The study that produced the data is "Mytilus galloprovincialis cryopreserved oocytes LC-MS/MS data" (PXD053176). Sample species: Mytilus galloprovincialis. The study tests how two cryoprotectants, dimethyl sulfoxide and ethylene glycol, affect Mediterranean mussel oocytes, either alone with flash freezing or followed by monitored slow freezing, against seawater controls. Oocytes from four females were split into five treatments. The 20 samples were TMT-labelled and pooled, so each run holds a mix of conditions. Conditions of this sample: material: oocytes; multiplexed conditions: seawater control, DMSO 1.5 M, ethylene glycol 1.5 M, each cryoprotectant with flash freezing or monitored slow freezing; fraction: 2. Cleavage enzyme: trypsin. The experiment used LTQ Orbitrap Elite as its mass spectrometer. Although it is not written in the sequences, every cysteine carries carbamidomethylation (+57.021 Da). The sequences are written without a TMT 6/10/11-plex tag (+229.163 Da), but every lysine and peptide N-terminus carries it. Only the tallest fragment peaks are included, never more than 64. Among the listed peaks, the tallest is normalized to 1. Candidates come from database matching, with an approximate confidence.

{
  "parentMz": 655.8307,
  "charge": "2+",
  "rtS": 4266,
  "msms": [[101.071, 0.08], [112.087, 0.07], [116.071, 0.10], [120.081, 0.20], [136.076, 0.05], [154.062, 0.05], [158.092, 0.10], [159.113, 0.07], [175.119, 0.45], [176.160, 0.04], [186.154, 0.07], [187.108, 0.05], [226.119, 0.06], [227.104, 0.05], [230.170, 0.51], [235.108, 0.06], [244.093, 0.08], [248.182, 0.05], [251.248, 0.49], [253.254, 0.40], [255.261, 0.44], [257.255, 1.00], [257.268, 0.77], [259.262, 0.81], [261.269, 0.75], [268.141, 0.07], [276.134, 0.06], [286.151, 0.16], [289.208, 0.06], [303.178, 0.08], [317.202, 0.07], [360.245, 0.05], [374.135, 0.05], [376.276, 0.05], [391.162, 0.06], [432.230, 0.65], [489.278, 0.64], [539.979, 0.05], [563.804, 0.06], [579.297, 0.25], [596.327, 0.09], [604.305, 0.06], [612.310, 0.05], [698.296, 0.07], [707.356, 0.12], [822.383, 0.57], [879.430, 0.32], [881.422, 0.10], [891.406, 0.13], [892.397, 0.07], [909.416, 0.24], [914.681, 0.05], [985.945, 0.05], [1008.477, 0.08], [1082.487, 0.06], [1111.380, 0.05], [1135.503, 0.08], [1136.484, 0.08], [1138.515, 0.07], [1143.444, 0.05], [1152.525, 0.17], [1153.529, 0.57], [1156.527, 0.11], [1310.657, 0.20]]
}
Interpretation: SDFQDSVQR (secure, 99%)
PTMs: only the fixed ones | Formula: C52[13C]4H88N15[15N]O20 | Monoisotopic mass: 1309.6465 Da | Mass error: +0.2 ppm | Matched intensity: 42% | Backbone bonds with an ion: 8 of 8 | Source protein: t-SNARE coiled-coil homology domain-containing protein (MGAL_10B058852, A0A8B6D756) | Protein positions: 109-117 | Taxon: Mytilus galloprovincialis | Measured neutral mass: 1309.647 Da | Order taken from the database: none
Peak labels:
432.230,b2
489.278,y4
822.383,b5
230.170,cleaved tag
175.119,y1
879.430,y7
579.297,b3
909.416,b6
120.081,F immonium
1310.657,precursor
286.151,y2-NH3
891.406,b6-H2O
707.356,b4
158.092,y1-NH3
881.422,a6
101.071,Q immonium
1008.477,b7
303.178,y2
317.202,b1
112.087,R-NH3 immonium
892.397,b6-NH3
391.162,int. DFQ
604.305,y5
289.208,a1